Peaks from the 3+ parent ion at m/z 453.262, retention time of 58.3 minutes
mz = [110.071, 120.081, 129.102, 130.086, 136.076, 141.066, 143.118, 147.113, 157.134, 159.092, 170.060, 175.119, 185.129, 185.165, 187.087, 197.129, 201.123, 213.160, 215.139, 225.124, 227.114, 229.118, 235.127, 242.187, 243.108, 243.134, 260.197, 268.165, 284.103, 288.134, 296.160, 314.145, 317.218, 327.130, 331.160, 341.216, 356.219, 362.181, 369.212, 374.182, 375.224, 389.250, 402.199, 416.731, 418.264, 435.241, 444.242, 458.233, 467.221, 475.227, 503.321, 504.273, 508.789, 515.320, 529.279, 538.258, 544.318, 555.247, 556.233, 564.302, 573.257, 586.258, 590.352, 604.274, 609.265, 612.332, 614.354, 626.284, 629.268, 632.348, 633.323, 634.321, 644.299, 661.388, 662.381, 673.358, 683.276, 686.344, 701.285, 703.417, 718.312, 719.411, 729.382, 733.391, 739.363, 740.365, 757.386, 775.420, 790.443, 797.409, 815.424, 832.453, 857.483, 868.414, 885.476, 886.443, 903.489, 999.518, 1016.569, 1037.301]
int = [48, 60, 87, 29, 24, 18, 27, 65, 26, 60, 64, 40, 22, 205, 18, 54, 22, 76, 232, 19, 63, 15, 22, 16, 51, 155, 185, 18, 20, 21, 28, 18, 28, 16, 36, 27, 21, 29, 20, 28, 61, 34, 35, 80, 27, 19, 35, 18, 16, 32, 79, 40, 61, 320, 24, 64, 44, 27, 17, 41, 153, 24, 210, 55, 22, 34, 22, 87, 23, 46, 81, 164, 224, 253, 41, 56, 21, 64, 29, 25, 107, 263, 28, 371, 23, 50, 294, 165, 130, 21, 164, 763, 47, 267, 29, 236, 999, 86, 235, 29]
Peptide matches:
* VLELAGNASKDLK (0.99)
Molecular formula: C59H104N16O20
Bond coverage: 10 of 12
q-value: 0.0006
Neutral mass: 1356.764 Da
Assignments: 129.102 = y1-H2O, 130.086 = y1-NH3, 147.113 = y1, 157.134 = internal LA-CO, 185.129 = internal LA, 185.165 = a2, 201.123 = internal DL-CO, 213.160 = b2, 215.139 = internal LE-CO, 225.124 = internal LE-H2O, 229.118 = internal DL, 242.187 = y2-H2O, 243.108 = internal AGN, 243.134 = internal LE, 260.197 = y2, 314.145 = internal AGNA, 331.160 = internal SKD, 356.219 = internal LEL, 375.224 = y3, 402.199 = internal ASKD, 416.731 = y8^2, 503.321 = y4, 508.789 = y10^2, 564.302 = y11-H2O^2, 590.352 = y5, 661.388 = y6, 815.424 = y8-NH3, 832.453 = y8, 885.476 = y9-H2O, 903.489 = y9, 1016.569 = y10

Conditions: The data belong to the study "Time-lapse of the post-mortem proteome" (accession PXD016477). The sample material stems from Mus musculus. The sample: strain: CBB6F1; material: mandible (dentary); genotype: wild type; treatment: post-mortem at 21 °C; time: 24 h post-mortem. The enzyme used for digestion was trypsin. MS instrument: Q Exactive.